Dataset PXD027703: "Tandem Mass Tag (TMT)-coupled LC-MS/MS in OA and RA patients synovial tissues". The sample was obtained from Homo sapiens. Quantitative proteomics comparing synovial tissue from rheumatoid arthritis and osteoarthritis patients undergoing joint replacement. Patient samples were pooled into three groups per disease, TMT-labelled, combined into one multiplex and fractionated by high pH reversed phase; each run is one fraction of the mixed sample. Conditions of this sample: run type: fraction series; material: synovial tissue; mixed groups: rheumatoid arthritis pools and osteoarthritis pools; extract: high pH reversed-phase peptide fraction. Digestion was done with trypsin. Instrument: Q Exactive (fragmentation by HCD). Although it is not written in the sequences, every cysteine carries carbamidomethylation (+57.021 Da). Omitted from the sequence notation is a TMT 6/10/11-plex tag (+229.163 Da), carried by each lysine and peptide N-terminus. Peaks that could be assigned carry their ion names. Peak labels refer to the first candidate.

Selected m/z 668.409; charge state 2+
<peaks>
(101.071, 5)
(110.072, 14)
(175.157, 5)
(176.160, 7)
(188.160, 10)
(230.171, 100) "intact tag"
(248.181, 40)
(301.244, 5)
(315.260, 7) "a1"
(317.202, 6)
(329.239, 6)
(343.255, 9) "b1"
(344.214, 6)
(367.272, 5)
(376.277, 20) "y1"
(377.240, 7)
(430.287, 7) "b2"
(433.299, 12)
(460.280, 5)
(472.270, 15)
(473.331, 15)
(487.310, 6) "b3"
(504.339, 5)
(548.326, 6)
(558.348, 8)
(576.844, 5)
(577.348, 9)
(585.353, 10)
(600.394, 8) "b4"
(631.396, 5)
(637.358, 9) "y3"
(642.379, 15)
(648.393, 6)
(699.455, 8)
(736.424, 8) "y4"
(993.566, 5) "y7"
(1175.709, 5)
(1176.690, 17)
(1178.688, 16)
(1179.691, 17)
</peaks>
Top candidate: LSGIVCTK (0.99)
Elemental formula: C53[13C]8H108N12[15N]2O16S; Calculated mass: 1334.7998 Da; Explained intensity: 38%; Protein's organism: Homo sapiens; Neutral mass: 1334.803 Da; Residues whose order the peaks leave open: C6-T7